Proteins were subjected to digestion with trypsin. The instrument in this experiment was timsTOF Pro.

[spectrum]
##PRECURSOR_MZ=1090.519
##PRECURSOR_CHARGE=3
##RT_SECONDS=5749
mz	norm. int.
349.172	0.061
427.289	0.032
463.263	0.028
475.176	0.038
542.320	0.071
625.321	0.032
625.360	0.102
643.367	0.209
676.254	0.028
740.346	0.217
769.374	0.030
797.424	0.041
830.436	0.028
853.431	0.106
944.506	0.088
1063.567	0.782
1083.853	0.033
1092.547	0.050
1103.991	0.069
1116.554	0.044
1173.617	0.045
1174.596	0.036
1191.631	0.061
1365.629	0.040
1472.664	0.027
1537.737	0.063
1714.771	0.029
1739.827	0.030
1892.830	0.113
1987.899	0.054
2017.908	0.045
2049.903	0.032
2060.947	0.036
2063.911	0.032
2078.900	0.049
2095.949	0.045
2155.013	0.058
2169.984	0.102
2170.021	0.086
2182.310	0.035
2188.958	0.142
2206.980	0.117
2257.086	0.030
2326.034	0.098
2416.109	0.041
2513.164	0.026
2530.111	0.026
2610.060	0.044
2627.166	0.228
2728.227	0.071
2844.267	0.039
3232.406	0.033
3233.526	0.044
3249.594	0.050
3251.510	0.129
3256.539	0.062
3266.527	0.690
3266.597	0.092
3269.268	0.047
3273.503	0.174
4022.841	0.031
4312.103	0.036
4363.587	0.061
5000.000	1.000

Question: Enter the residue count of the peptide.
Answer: The peptide has 29 residues.

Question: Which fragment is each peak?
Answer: y(3) 349.17, b(4) 427.29, int C[Carbamidomethyl]WQ 475.18, b(5) 542.32, y(5) 625.32, b(6)-H2O 625.36, b(6) 643.37, y(6) 740.35, y(12)^2+ 769.37, y(7) 853.43, b(9) 944.51, y(9) 1063.57, b(11) 1116.55, y(10)-H2O 1173.62, y(10)-NH3 1174.60, y(10) 1191.63, y(12) 1537.74, b(17)-H2O 1714.77, b(18) 1892.83, y(17)-NH3 2049.90, b(19) 2078.90, b(20)-H2O 2188.96, b(20) 2206.98, y(20) 2326.03, b(23)-NH3 2513.16, y(22) 2530.11, y(23) 2627.17, y(24) 2728.23

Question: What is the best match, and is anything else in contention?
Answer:
1) LTIVDTPGFGDSVDNSNC[Carbamidomethyl]WQPIIDYIDSK [confident, 99%]

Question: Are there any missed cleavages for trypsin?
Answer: None.

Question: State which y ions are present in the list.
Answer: y3, y5, y6, y7, y9, y10, y12, y20, y22, y23 and y24.

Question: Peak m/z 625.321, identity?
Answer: The peak at m/z 625.321 comes from y(5), that is, the last 5 residues (YIDSK), charge 1+.

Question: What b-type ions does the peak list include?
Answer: b4, b5, b6, b9, b11, b18, b19 and b20.